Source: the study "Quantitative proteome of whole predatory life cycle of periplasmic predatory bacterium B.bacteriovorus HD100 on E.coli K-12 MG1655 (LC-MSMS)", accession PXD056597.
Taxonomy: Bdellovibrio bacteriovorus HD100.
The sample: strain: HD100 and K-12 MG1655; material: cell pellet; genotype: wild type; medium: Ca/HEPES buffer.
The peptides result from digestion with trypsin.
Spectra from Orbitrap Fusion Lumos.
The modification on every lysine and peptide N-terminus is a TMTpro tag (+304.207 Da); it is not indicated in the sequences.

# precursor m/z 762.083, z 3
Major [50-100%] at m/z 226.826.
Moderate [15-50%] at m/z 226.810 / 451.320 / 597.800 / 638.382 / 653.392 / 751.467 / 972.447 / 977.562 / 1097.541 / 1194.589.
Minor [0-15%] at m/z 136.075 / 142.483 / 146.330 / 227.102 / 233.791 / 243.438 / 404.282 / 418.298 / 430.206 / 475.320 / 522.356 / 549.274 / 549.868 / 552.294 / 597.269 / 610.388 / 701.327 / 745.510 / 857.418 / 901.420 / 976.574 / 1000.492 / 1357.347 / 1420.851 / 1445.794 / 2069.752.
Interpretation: IGYLPEIPPVYADMFVR
Assignment confidence: 0.99
Other possibilities: none
PTMs: only the fixed ones; Elemental formula: C103[13C]7H167N21[15N]2O27S; Monoisotopic mass: 2283.2298 Da; Intensity explained: 44%; Cleavages seen: 10 of 16; Protein: ATP-binding protein of ABC transporter (gldA, Q6MP43); Position in protein: 76-92; Protein's organism: Bdellovibrio bacteriovorus; Precursor neutral mass: 2283.227 Da; Stretches of unproven order: P5-E6, Y11-D13, M14-R17
Ions assigned: 552.294 y4 | 901.420 y7 | 1000.492 y8 | 1097.541 y9 | 549.274 y9++ | 1194.589 y10 | 597.800 y10++ | 418.298 b1 | 475.320 b2 | 638.382 b3 | 751.467 b4 | 977.562 b6 | 610.388 a3 | 227.102 int. PE | 136.075 Y immonium